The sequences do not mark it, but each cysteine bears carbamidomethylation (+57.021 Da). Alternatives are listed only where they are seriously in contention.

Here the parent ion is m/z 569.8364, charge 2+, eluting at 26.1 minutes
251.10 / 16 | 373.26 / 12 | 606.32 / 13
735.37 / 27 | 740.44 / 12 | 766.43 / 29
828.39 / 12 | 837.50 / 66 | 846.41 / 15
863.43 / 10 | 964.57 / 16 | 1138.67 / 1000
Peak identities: 373.26 [y3+ +VVR], 766.43 [b7+], 964.57 [b9+ +VV], 740.44 [y6-NH3+], 837.50 [y7-NH3+], 1138.67 [precursor+]
Likeliest peptide: GNIPLRDVVR
How sure: 0.60
Lower-ranked matches: something else (confidence 0.40)
Measured neutral mass: 1137.658 Da

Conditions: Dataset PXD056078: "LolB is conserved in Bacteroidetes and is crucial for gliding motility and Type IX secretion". Taxonomy: Flavobacterium johnsoniae. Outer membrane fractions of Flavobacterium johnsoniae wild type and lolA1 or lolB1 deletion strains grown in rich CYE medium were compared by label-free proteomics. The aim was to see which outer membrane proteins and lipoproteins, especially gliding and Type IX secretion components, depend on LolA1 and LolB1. For digestion, trypsin was used. Measured on timsTOF Pro.